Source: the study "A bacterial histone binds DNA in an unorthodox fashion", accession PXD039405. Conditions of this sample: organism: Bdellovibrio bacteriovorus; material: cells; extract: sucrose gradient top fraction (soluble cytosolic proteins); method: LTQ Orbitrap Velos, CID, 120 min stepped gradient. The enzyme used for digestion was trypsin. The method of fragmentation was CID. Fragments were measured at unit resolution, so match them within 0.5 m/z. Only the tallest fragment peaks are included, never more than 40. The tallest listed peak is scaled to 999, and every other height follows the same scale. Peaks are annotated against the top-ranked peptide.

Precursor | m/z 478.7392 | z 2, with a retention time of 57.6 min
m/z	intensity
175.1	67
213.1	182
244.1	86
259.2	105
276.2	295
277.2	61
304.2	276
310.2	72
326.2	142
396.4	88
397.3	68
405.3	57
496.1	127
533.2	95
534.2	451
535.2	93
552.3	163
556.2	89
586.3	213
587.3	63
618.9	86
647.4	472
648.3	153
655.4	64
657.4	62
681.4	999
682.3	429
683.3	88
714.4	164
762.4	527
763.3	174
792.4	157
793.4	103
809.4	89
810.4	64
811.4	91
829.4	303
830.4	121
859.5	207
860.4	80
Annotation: [(259.2, "b2-NH3 or y2-NH3"), (276.2, "b2 or y2"), (552.3, "y4"), (681.4, "y5"), (682.3, "y5 iso1"), (792.4, "b6-H2O or y6-NH3"), (809.4, "y6"), (810.4, "b6")]
Possible identities:
1) FQEIYEK (confidence 98%)
PTMs: none | Calculated mass: 955.4651 Da | Precursor error: -1.3 ppm | Order taken from the database: I4-E6